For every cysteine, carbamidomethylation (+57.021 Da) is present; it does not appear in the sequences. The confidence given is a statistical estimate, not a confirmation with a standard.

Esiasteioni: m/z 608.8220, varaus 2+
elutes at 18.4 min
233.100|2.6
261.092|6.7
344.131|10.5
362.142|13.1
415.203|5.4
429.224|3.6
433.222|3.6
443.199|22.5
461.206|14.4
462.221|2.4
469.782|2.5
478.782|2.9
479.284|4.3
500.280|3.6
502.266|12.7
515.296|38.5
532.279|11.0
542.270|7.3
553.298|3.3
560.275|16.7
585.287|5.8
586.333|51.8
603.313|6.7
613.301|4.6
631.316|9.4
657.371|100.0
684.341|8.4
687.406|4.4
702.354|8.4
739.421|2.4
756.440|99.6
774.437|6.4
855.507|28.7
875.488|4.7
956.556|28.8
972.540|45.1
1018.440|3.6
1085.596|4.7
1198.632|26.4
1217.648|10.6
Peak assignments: y7 (657.37), y8 (756.44), y6 (586.33), y5 (515.30), y10 (956.56), y9 (855.51), b4-H2O (443.20), b5 (560.28), b4 (461.21), b3 (362.14), a5 (532.28), b3-H2O (344.13), b6 (631.32), b7 (702.35), b7-H2O (684.34), b5-H2O (542.27), b2 (261.09), y11 (1085.60), b6-H2O (613.30), y10²⁺ (478.78), a2 (233.10), y10-H2O²⁺ (469.78), y8-NH3 (739.42)
Assignment: METVVAAPVSGR
Confidence: very high
Other contenders: nothing close
PTMs: none
Chemical formula: C51H89N15O17S
Calculated mass: 1215.6282 Da
Precursor mass error: +1.1 ppm
Measured neutral mass: 1215.629 Da
Residues whose order the peaks leave open: P8-R12

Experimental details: The sample was prepared from Phytophthora nicotianae. The protease used was trypsin. Instrument used: timsTOF Pro.